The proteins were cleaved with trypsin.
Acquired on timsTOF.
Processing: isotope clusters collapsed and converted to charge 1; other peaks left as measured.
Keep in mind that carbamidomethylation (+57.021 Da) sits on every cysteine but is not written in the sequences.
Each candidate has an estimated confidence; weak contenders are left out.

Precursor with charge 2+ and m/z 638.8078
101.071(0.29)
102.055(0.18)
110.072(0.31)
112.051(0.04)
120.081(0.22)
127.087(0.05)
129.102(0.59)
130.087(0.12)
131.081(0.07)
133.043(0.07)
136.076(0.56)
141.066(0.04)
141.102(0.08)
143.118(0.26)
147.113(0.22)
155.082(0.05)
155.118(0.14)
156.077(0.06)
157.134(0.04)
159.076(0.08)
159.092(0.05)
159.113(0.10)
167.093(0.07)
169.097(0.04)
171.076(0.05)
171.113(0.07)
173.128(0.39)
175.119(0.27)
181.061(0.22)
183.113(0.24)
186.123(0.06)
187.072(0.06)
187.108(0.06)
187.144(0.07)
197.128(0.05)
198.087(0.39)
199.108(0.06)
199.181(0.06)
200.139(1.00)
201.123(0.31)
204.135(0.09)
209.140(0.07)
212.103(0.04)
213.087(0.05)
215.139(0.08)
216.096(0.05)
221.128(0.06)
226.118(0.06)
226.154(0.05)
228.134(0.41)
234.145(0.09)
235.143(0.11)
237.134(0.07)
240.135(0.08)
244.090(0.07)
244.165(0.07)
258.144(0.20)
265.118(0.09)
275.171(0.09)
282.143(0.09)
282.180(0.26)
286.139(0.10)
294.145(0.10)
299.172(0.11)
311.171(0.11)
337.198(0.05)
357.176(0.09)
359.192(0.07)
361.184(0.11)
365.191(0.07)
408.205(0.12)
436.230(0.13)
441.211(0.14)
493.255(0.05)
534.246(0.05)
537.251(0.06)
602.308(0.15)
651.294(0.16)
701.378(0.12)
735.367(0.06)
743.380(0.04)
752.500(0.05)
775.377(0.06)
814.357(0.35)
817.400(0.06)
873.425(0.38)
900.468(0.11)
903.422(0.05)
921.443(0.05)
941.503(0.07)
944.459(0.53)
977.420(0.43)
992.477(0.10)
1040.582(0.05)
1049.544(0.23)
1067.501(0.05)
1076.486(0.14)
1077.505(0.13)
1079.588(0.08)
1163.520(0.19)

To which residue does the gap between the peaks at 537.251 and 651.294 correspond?
The gap is 114.043, which matches asparagine (N), residue mass 114.043.

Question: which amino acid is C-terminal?
The residue is lysine (K).

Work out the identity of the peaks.
y1 +K (147.113), y2 +S (234.145), y4 +SS (408.205), y5 +E (537.251), y6 +N (651.294), y7 +Y (814.357), y8 +Y (977.420), y9 +V (1076.486), y10 +S (1163.520), b2 +IS (201.123), y1-H2O (129.102), y1-NH3 (130.087), b2-H2O (183.113), b3-H2O (282.180), a2 (173.128), imm. E (102.055), imm. Y (136.076)

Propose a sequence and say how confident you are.
ISVYYNESSSK
Confidence in the match: firm, 99%
Next best: -

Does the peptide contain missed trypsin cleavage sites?
None.

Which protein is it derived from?
Tubulin beta-6 chain (Tubb6, Q922F4), residues 47 to 57.

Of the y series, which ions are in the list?
y1, y2, y4, y5, y6, y7, y8, y9 and y10.

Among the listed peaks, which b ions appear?
b2.